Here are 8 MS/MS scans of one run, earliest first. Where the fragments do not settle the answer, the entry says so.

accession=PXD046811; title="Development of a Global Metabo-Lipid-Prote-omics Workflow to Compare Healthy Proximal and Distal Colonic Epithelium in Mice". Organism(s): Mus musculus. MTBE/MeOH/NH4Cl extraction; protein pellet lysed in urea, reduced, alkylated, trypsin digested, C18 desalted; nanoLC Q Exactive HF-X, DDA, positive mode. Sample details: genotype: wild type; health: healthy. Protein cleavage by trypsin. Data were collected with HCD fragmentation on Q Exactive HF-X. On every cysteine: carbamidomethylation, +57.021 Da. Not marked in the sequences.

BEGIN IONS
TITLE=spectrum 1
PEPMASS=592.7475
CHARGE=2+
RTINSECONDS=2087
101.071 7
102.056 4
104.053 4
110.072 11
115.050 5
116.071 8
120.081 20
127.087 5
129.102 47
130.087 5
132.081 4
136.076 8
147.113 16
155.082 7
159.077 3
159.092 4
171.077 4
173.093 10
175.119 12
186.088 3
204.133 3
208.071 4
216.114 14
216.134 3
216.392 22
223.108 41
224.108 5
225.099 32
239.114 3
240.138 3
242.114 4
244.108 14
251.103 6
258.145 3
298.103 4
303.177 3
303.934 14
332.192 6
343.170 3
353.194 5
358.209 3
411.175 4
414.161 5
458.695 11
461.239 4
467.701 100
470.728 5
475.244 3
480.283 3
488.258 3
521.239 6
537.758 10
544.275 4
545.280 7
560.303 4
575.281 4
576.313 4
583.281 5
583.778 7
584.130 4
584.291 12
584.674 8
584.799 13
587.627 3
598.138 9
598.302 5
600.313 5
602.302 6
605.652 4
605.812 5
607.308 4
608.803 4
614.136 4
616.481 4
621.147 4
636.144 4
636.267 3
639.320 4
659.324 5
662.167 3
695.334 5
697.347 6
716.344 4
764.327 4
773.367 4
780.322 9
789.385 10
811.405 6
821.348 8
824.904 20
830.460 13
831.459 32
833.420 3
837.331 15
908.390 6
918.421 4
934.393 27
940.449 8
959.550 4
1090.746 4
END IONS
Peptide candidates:
1. SYPGSGDGEMGK, probability 0.99
Mods: none | Molecular formula: C48H73N13O20S | Calculated monoisotopic mass: 1183.4816 Da | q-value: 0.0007 | Order taken from the database: S1-Y2, P3-G4, S5-G6, G8-M10
Fragment annotation: 102.056 is immonium E | 104.053 is immonium M | 129.102 is y1-H2O | 130.087 is y1-NH3 | 136.076 is immonium Y | 147.113 is y1 | 204.133 is y2 | 223.108 is a2 | 242.114 is internal PGS | 251.103 is b2 | 414.161 is internal PGSGD | 458.695 is y10-H2O²⁺ | 467.701 is y10²⁺ | 521.239 is y5 | 636.267 is y6 | 780.322 is y8 | 934.393 is y10

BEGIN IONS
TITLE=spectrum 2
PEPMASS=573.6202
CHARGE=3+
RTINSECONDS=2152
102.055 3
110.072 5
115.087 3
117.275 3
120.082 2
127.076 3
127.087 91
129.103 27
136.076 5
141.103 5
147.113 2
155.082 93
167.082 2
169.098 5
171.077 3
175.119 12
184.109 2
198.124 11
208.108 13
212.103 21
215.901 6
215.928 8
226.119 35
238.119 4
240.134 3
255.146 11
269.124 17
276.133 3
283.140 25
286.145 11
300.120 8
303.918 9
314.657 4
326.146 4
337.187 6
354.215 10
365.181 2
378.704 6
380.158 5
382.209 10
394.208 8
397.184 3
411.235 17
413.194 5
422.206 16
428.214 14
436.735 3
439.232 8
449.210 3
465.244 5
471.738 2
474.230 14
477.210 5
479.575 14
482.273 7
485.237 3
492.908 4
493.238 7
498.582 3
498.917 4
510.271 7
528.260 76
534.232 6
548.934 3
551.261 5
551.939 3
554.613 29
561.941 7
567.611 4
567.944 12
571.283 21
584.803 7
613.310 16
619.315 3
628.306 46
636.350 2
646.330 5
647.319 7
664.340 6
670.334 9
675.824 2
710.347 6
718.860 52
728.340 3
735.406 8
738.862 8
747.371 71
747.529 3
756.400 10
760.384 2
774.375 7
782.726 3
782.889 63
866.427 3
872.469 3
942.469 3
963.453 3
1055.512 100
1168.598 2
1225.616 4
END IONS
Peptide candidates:
1. GPAGPNGIP(ox)GEKGPP(ox)GER, probability 0.75
Fragment annotation: 102.055 is immonium E | 127.087 is a2 | 141.103 is internal PA-CO | 155.082 is b2 | 169.098 is internal PA | 171.077 is internal P(ox)G | 175.119 is y1 | 184.109 is internal PN-CO | 198.124 is a3 | 208.108 is b3-H2O | 212.103 is internal PN | 226.119 is b3 | 255.146 is a4 | 269.124 is internal GPN | 283.140 is b4 | 286.145 is y5²⁺ | 300.120 is internal P(ox)GE | 314.657 is y6²⁺ | 326.146 is internal GPNG | 378.704 is y7²⁺ | 382.209 is internal PNGI | 428.214 is internal P(ox)GEK | 471.738 is y9²⁺ | 474.230 is y4 | 477.210 is b6-NH3 | 485.237 is internal P(ox)GEKG | 498.582 is y15³⁺ | 498.917 is y15³⁺ 13C | 528.260 is y10²⁺ | 534.232 is b7-NH3 | 551.261 is b7 | 554.613 is y17³⁺ | 567.611 is prec-H2O³⁺ | 567.944 is prec-NH3³⁺ | 571.283 is y5 | 584.803 is y11²⁺ | 613.310 is y12²⁺ | 628.306 is y6 | 636.350 is a8 | 646.330 is b8-H2O | 647.319 is b8-NH3 | 664.340 is b8 | 670.334 is y13²⁺ | 710.347 is y14-NH3²⁺ | 718.860 is y14²⁺ | 738.862 is y15-NH3²⁺ | 747.371 is y15²⁺ | 756.400 is y7 | 774.375 is y16-NH3²⁺ | 782.889 is y16²⁺ | 942.469 is y9 | 963.453 is b11 | 1055.512 is y10 | 1168.598 is y11 | 1225.616 is y12

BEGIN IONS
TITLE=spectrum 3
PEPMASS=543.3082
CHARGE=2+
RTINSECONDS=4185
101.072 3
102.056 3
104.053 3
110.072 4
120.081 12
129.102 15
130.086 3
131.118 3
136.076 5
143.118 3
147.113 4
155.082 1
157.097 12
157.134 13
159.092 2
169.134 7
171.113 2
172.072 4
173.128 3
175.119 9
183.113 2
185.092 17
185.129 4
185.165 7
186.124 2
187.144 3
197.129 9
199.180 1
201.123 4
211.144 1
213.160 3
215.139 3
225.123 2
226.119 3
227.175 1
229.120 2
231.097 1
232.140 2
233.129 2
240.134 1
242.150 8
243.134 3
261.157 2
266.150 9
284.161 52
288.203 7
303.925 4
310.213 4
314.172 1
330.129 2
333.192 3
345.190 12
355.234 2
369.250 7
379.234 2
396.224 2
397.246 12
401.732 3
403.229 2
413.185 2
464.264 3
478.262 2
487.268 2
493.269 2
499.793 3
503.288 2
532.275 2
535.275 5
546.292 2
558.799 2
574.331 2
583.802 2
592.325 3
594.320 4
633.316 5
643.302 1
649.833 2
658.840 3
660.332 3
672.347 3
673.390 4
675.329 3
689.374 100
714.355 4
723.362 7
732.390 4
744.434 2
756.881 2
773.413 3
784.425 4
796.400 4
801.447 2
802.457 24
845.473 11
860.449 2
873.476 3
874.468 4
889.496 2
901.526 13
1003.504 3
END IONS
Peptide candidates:
1. SPVLPQAFAR, probability 0.99
Mods: none | Molecular formula: C50H80N14O13 | Calculated monoisotopic mass: 1084.6029 Da | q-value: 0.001 | Order taken from the database: A7-A9
Fragment annotation: 101.072 is immonium Q | 120.081 is immonium F | 157.097 is a2 | 169.134 is internal PV-CO | 175.119 is y1 | 185.092 is b2 | 185.165 is internal VL-CO | 197.129 is internal PV | 211.144 is internal LP | 213.160 is internal VL | 226.119 is internal PQ | 266.150 is b3-H2O | 284.161 is b3 | 310.213 is internal PVL | 345.190 is y6²⁺ | 369.250 is a4 | 379.234 is b4-H2O | 397.246 is b4 | 401.732 is y7²⁺ | 464.264 is y4 | 499.793 is y9²⁺ | 592.325 is y5 | 672.347 is y6-NH3 | 689.374 is y6 | 802.457 is y7 | 901.526 is y8

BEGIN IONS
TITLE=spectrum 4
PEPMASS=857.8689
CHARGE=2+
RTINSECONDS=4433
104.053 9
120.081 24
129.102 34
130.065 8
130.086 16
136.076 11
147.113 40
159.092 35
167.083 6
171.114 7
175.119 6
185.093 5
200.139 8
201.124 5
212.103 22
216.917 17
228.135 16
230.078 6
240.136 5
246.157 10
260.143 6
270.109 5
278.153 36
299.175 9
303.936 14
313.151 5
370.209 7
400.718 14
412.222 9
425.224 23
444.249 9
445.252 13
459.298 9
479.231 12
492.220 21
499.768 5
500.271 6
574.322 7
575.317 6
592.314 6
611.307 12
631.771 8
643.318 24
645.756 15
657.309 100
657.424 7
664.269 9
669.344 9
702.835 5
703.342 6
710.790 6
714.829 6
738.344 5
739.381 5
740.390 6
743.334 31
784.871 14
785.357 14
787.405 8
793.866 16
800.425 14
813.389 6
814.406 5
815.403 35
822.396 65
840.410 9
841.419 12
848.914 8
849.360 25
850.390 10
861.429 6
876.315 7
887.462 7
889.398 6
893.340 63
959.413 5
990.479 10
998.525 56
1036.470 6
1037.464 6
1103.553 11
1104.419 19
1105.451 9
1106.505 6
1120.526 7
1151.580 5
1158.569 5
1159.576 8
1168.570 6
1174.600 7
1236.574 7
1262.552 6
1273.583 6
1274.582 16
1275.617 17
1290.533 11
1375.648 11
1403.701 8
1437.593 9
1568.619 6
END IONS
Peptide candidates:
1. NDGN(deam)YRGDPNWFMK, probability 0.98
Mods: deamidation on N4 | Molecular formula: C75H103N21O24S | Calculated monoisotopic mass: 1713.7206 Da | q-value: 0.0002 | Order taken from the database: N1-D2, Y5-D8, P9-N10
Fragment annotation: 104.053 is immonium M | 120.081 is immonium F | 129.102 is y1-H2O | 130.086 is y1-NH3 | 136.076 is immonium Y | 147.113 is y1 | 159.092 is immonium W | 212.103 is internal PN | 230.078 is b2 | 260.143 is y2-H2O | 270.109 is internal GDP | 278.153 is y2 | 425.224 is y3 | 492.220 is internal GN(deam)YR | 611.307 is y4 | 645.756 is b11²⁺ | 657.309 is y10²⁺ | 710.790 is b12-NH3²⁺ | 714.829 is y11²⁺ | 743.334 is y12²⁺ | 822.396 is y6 | 849.360 is prec-NH3²⁺ | 876.315 is b8-NH3 | 893.340 is b8 | 1104.419 is b10 | 1290.533 is b11 | 1437.593 is b12 | 1568.619 is b13

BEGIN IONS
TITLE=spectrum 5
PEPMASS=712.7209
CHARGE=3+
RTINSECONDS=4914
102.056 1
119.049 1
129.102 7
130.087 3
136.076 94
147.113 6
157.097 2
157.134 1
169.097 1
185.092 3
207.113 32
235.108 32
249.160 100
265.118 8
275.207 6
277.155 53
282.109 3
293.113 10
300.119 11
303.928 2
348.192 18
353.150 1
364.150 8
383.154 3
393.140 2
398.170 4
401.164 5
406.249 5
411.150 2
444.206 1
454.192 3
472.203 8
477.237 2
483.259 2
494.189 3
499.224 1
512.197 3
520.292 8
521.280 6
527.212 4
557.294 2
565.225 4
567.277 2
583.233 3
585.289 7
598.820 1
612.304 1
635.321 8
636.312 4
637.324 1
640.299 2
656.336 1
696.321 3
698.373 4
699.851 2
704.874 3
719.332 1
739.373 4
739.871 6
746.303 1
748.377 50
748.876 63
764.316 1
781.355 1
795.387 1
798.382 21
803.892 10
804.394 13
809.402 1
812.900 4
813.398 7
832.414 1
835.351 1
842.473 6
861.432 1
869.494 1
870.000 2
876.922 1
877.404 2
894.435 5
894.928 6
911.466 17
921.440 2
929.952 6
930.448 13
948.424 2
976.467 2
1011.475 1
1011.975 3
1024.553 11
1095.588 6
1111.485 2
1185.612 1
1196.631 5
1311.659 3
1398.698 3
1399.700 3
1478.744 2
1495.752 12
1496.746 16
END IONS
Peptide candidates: none found

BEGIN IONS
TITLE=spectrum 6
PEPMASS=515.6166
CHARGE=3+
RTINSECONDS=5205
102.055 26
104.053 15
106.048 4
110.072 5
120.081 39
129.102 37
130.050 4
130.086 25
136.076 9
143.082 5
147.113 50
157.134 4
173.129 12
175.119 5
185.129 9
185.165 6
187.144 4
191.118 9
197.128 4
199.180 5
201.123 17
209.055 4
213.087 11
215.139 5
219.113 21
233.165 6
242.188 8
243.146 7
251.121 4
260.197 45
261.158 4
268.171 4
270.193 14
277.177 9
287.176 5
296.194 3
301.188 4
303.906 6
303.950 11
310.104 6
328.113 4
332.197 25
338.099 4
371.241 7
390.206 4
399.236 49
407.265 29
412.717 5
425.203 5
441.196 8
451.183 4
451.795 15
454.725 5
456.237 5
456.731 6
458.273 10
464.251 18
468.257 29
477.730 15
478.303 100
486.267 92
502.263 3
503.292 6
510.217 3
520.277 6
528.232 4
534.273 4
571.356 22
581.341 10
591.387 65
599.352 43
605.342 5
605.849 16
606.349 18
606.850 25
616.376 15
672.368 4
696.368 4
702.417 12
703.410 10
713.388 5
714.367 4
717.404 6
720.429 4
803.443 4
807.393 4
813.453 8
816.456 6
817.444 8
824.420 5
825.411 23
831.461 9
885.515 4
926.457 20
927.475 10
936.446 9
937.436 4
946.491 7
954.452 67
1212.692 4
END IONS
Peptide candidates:
1. RIESLN(-nh3)EEIAFLK, probability 0.75
Fragment annotation: 102.055 is immonium E | 120.081 is immonium F | 129.102 is y1-H2O | 130.086 is y1-NH3 | 147.113 is y1 | 157.134 is internal IA-CO | 173.129 is internal SL-CO | 185.129 is internal IA | 191.118 is b3-H2O²⁺ | 201.123 is internal SL | 219.113 is internal AF | 233.165 is internal FL-CO | 242.188 is y2-H2O | 260.197 is y2 | 261.158 is internal FL | 270.193 is b2 | 296.194 is y5²⁺ | 332.197 is internal IAF | 371.241 is a3 | 399.236 is b3 | 407.265 is y3 | 458.273 is a4 | 468.257 is b4-H2O | 477.730 is b8²⁺ | 478.303 is y4 | 486.267 is b4 | 534.273 is b9²⁺ | 571.356 is a5 | 581.341 is b5-H2O | 591.387 is y5 | 599.352 is b5 | 696.368 is b6 | 702.417 is y6-H2O | 703.410 is y6-NH3 | 720.429 is y6 | 807.393 is b7-H2O | 825.411 is b7 | 831.461 is y7-H2O | 926.457 is a8 | 936.446 is b8-H2O | 946.491 is y8 | 954.452 is b8

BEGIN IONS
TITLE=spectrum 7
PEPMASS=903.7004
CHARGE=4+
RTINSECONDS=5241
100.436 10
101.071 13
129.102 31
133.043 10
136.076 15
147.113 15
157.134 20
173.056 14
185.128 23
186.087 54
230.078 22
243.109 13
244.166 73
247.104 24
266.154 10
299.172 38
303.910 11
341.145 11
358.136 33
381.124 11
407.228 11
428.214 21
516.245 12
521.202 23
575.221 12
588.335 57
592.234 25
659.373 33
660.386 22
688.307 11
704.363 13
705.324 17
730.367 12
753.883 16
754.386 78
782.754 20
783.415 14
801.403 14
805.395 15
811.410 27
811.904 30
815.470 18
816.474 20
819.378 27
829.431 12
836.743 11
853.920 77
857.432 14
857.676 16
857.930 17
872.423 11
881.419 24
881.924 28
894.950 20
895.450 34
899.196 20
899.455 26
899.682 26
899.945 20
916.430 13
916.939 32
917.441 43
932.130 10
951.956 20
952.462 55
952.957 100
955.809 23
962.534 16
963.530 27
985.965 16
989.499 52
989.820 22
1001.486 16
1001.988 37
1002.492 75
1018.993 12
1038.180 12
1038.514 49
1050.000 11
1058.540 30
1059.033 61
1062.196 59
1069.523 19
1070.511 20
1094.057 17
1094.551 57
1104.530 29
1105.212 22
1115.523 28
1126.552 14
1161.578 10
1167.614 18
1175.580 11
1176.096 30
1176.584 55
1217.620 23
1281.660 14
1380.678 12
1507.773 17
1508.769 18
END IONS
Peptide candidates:
1. ANLEAFTADKDIAITSDKPAAAVGMAGSFTDAERR isolated at M+1, probability 0.90
Mods: none | Molecular formula: C154H248N44O54S | Calculated monoisotopic mass: 3609.7733 Da | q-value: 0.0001 | Order taken from the database: A1-N2, F6-I12, A13-I14, S16-K18, A20-A26, G27-D31, A32-R35
Fragment annotation: 186.087 is b2 | 266.154 is y4²⁺ | 299.172 is b3 | 428.214 is b4 | 805.395 is y16²⁺ | 853.920 is y17²⁺ | 899.196 is prec-NH3⁴⁺ | 899.455 is prec-NH3⁴⁺ 13C | 1018.993 is y20²⁺ | 1038.180 is y30³⁺ | 1038.514 is y9 | 1069.523 is y21²⁺ | 1161.578 is y23²⁺

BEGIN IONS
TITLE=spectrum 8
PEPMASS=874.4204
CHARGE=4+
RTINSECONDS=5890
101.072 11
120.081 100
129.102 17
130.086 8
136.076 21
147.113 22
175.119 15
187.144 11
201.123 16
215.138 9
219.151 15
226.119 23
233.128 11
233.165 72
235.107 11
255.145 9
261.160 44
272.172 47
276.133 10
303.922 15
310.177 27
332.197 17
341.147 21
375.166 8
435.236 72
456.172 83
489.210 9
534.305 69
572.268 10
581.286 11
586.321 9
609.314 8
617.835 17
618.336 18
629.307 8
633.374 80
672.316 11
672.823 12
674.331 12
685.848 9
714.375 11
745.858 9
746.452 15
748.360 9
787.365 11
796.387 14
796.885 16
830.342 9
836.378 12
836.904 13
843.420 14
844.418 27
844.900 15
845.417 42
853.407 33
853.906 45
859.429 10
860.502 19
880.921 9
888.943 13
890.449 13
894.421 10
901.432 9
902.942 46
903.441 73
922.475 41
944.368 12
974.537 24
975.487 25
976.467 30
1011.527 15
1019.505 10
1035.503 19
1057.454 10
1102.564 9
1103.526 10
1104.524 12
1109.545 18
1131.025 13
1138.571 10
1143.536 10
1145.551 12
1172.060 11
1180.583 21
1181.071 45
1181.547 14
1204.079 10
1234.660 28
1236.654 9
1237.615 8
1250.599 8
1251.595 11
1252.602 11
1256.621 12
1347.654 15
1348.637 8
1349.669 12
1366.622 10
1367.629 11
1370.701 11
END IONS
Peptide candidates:
1. LGCHLKDFGDLSFTN(deam)VPQDDPYNNLVVYPR, probability 0.60
2. LGCHLKDFGDLSFTNVPQDDPYNNLVVYPR isolated at M+1, probability 0.30
The 1 Da shift has two readings: isotope or deamidation.
Fragment annotation (first sequence): 101.072 is immonium Q | 120.081 is immonium F | 136.076 is immonium Y | 175.119 is y1 | 201.123 is internal LS | 226.119 is internal PQ | 235.107 is internal SF | 255.145 is y2-NH3 | 272.172 is y2 | 341.147 is internal PQD | 375.166 is internal PYN | 435.236 is y3 | 456.172 is internal PQDD | 489.210 is internal PYNN | 534.305 is y4 | 572.268 is b10²⁺ | 581.286 is b5 | 609.314 is y10-NH3²⁺ | 617.835 is y10²⁺ | 618.336 is y10²⁺ 13C | 633.374 is y5 | 672.316 is b12²⁺ | 672.823 is b12²⁺ 13C | 745.858 is b13²⁺ | 746.452 is y6 | 787.365 is b14-H2O²⁺ | 796.387 is b14²⁺ | 796.885 is y13²⁺ | 836.904 is y14-NH3²⁺ | 844.900 is b15-H2O²⁺ | 845.417 is y14²⁺ | 853.906 is b15²⁺ | 860.502 is y7 | 894.421 is b16-H2O²⁺ | 903.441 is b16²⁺ | 974.537 is y8 | 1131.025 is b20²⁺ | 1143.536 is b10 | 1234.660 is y10 | 1256.621 is b11 | 1349.669 is y11 | 1366.622 is b24-NH3²⁺